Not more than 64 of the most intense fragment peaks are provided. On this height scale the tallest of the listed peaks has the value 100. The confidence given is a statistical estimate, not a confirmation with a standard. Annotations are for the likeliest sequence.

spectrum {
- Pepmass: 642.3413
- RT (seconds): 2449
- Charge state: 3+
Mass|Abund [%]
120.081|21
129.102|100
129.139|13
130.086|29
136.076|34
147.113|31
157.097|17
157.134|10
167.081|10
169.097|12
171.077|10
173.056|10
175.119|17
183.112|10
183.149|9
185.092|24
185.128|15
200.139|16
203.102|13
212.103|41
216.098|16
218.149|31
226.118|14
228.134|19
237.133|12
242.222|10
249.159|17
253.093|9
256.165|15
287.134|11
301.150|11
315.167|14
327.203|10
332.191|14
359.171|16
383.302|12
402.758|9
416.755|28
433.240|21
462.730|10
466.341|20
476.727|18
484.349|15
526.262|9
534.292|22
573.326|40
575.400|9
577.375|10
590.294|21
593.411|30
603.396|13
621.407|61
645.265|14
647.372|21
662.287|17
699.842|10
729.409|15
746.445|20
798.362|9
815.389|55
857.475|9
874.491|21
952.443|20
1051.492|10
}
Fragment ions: y1 (147.113) | y2 (218.149) | y3 (332.191) | y4 (433.240) | y5 (534.292) | y6 (647.372) | y7 (746.445) | y8 (874.491) | b3 (301.150) | b8 (815.389) | b9 (952.443) | b9²⁺ (476.727) | b10²⁺ (526.262) | b11²⁺ (590.294) | y1-H2O (129.102) | y1-NH3 (130.086) | y2-H2O (200.139) | y3-NH3 (315.167) | y7-NH3 (729.409) | y8-NH3 (857.475) | b2-NH3 (169.097) | b8-NH3 (798.362) | int. ATN (287.134) | int. VQV (327.203)
Likeliest peptide: KGDATNLDHVQVLTTNAK (prob. 0.99)
PTMs: none
Theoretical neutral mass: 1924.0014 Da
Precursor error: +0.3 ppm
Intensity explained: 44%
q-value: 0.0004
Order not fixed by the main ion series: K1-D3, A4-D8

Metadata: Sample details: material: conidial surface peptides (trypsin shaving); medium: potato dextrose agar. Enzymatic digestion was performed using trypsin. Measurements were performed with Q Exactive HF as the instrument.